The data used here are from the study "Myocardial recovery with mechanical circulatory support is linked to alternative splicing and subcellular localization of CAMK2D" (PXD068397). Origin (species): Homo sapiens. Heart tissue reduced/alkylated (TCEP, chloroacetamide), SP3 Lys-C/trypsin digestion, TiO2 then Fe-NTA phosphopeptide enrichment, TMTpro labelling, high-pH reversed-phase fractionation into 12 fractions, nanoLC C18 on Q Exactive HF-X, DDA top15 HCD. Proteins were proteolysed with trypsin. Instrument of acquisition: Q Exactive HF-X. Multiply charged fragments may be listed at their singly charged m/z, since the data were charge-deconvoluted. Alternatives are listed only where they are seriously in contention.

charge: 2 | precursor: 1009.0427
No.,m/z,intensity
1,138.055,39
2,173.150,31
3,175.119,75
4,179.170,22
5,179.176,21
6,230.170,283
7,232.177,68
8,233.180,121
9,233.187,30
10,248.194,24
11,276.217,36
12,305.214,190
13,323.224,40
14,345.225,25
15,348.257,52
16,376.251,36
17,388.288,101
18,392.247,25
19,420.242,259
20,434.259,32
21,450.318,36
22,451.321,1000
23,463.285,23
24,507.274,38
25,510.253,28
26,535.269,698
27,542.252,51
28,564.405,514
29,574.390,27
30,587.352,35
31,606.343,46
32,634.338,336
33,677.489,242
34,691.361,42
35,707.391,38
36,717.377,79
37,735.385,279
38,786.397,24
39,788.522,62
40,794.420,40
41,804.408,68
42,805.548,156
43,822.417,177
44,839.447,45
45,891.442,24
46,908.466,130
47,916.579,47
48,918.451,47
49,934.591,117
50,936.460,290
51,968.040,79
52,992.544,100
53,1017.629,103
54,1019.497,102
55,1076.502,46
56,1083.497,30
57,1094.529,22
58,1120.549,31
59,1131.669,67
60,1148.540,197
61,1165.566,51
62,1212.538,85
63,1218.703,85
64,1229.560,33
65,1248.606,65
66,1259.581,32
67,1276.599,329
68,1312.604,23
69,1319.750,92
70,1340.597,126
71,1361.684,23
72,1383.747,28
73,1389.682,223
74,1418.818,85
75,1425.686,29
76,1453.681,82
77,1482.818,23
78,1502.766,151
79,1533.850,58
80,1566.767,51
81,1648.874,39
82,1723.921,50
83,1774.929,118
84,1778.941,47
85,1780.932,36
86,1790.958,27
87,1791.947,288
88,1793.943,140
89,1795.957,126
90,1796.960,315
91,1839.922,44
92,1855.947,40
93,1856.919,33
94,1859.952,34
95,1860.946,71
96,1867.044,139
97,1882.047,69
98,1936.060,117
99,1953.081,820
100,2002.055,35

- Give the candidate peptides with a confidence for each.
  [TMTpro]-DDVTSNM[Oxidation]EQIIK[TMTpro] (confidence 99%)

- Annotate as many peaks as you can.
    451.321 y1
  535.269 b2
  564.405 y2
  634.338 b3
  1276.599 b9-CH4SO
  936.460 b6
  735.385 b4
  420.242 b1
  677.489 y3
  1389.682 b10-CH4SO
  1148.540 b8-CH4SO
  305.214 intact tag
  822.417 b5
  805.548 y4
  1502.766 b11-CH4SO
  908.466 a6
  1340.597 b9
  934.591 y5
  1017.629 y6-CH4SO
  1019.497 b7-CH4SO
  1319.750 y9-CH4SO
  1218.703 y8-CH4SO
  1418.818 y10-CH4SO
  1212.538 b8
  1453.681 b10
  717.377 b4-H2O
  804.408 b5-H2O
  1131.669 y7-CH4SO
  788.522 y4-NH3
  1533.850 y11-CH4SO
  1566.767 b11
  918.451 b6-H2O
  916.579 y5-H2O
  606.343 a3
  794.420 a5
  507.274 a2
  707.391 a4
  1083.497 b7
  1425.686 a10
  1383.747 y9
  392.247 a1
  1482.818 y10
  1312.604 a9